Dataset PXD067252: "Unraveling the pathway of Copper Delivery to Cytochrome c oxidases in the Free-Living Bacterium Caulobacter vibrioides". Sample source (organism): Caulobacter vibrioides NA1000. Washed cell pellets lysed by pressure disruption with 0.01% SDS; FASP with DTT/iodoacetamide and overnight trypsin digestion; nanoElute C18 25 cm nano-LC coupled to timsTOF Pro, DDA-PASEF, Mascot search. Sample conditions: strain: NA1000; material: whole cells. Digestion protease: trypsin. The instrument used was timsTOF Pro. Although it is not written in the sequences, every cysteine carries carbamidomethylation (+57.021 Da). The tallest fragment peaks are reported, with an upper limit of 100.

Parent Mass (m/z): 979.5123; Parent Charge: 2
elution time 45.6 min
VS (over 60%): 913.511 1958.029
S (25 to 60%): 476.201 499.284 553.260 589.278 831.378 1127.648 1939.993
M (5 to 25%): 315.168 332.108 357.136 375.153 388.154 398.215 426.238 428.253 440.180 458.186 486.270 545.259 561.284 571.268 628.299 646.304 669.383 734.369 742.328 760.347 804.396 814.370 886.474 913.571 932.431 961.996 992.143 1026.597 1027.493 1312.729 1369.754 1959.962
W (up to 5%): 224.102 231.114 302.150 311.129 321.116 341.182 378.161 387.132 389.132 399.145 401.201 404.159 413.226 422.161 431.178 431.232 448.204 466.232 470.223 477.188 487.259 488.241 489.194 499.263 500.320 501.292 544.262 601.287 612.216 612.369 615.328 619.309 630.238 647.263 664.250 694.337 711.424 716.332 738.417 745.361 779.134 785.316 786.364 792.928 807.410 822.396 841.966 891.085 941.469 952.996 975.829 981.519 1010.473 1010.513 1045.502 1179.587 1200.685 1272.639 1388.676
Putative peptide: unassigned